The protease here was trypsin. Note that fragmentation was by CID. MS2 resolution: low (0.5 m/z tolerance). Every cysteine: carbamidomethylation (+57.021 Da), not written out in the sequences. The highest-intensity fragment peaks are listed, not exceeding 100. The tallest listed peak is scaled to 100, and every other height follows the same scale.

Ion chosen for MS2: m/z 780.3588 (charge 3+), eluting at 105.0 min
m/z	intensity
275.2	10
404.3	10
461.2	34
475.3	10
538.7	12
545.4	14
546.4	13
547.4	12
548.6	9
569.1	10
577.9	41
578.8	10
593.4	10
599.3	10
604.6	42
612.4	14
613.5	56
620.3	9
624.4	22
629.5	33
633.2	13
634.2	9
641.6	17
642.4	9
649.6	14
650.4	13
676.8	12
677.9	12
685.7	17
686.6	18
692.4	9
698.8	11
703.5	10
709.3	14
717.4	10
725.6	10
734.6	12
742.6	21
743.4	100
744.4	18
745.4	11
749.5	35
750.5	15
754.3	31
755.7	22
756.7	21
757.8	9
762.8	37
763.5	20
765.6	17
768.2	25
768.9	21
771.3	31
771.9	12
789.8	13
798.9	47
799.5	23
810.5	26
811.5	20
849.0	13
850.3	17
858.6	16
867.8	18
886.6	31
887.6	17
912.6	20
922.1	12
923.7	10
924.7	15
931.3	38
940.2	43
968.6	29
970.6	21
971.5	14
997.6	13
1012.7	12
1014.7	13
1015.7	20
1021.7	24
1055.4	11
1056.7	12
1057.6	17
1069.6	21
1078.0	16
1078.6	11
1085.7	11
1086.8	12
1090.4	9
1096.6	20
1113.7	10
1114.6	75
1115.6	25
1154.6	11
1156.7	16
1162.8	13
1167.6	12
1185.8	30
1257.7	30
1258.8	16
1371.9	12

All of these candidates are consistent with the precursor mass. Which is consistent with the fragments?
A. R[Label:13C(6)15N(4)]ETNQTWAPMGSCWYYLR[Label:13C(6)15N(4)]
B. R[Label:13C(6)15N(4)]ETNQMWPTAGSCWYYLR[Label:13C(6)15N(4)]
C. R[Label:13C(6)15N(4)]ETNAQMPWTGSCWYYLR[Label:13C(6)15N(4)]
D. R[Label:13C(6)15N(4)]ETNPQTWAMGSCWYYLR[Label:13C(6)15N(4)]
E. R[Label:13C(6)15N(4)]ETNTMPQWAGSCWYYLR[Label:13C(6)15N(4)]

E - R[Label:13C(6)15N(4)]ETNTMPQWAGSCWYYLR[Label:13C(6)15N(4)]. The b and y ion matches total 18 for A, 21 for B, 17 for C, 17 for D and 26 for E.

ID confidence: 99%
Peak annotations:
461.2	y3
577.9	b9 2+
593.4	y9 2+
612.4	b5
613.5	b10 2+
624.4	y4
686.6	y10 2+
743.4	b6
744.4	b6 isotope
765.6	b13 2+
798.9	y12 2+
810.5	y5
858.6	b14 2+
940.2	b15 2+
968.6	b8
970.6	y6
971.5	y6 isotope
1021.7	b16 2+
1057.6	y7
1078.0	b17 2+ or y17-H2O 2+
1114.6	y8
1115.6	y8 isotope
1154.6	b9